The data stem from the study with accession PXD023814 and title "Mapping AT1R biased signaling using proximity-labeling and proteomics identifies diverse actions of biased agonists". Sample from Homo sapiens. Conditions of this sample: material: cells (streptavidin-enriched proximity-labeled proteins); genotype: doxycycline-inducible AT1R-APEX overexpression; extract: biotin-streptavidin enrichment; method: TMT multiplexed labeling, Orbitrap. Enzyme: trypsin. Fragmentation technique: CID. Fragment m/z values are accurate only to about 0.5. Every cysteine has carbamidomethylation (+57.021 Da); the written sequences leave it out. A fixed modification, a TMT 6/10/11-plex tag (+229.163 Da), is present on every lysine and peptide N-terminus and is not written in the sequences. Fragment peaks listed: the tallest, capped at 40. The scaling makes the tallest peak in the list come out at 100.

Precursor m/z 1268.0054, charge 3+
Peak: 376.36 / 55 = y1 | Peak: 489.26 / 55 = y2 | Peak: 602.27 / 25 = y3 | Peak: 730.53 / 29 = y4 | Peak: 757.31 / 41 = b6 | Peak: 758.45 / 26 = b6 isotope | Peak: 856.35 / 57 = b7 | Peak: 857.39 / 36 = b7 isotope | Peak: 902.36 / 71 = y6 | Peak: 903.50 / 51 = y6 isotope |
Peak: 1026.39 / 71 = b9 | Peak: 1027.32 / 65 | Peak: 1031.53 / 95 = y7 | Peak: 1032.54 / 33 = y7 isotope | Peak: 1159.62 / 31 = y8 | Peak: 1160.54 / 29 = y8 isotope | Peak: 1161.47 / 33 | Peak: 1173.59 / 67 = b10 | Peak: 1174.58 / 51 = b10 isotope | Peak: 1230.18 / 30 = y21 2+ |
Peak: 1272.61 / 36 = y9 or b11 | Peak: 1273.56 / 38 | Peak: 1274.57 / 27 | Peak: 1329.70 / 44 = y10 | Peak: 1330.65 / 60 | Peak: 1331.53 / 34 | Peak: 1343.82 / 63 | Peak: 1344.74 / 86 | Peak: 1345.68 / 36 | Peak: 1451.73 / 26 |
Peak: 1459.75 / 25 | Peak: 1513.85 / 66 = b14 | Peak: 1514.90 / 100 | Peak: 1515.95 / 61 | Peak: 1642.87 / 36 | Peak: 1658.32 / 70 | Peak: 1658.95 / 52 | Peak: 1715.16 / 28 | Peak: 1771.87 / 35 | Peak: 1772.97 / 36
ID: LAGGNDVGIFVAGIQEGTSAEQEGLQEGDQILK [90%]
Mods: only the fixed ones; Formula: C159[13C]8H271N41[15N]2O57; Mass error: +2.8 ppm; Source protein: Tight junction protein 2 (TJP2, Q9UDY2); Residues: 525-557; Species: Homo sapiens; Neutral mass: 3800.994 Da; Order not shown by the fragments: L1-D6, G8-I9, V11-A12, G13-I14, Q15-E23, G24-L25, G28-D29